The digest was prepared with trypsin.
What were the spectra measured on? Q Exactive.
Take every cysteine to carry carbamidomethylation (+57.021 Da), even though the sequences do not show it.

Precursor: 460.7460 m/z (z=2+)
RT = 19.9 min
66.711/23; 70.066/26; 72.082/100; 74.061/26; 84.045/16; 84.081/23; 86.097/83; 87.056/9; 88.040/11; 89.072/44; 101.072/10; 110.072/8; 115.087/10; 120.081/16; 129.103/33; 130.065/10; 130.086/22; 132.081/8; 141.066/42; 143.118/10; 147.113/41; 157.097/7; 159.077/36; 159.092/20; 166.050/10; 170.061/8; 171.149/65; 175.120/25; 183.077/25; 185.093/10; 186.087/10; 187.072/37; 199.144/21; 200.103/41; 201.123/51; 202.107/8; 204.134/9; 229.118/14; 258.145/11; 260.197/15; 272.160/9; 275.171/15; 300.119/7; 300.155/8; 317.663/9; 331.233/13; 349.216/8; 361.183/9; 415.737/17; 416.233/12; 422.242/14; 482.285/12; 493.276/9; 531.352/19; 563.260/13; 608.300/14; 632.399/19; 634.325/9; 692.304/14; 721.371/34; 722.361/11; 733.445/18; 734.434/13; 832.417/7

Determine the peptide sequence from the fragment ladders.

The uncharged mass of the precursor at m/z 460.7460 (2+) is 919.477 Da.

y series, reading in from the C-terminus, initial value water plus a proton (19.018):
y1 147.113: +128.095 = K
y2 275.171: +128.058 = Q
y3 422.242: +147.071 = F
y4 493.276: +71.034 = A
y5 608.300: +115.024 = D
Going from the last y ion to the whole peptide (MH+): 312.18 = maybe R + R

Partial sequence: [gap 312.18]DAFQK.

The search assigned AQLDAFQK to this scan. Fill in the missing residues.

312.18 Da is AQL, whose residues add up to 312.180.
Its calculated mass is 919.476 Da, and the precursor gives 919.477.

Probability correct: 0.99
Ions assigned:
* 86.097 = L/I immonium
* 200.103 = b2
* 147.113 = y1
* 129.103 = y1-H2O
* 183.077 = b2-NH3
* 84.081 = K-NH3 immonium
* 130.086 = y1-NH3
* 120.081 = F immonium
* 84.045 = Q-NH3 immonium
* 275.171 = y2
* 422.242 = y3
* 608.300 = y5
* 88.040 = D immonium
* 258.145 = y2-NH3
* 101.072 = Q immonium
* 493.276 = y4
* 300.155 = int LDA
* 832.417 = y7-NH3
Probable co-eluting peptide: ANTTSLALK (2+, m/z 459.77): b2 186.087, y2 260.197, y3 331.233, y5 531.352, y6 632.399, y7 733.445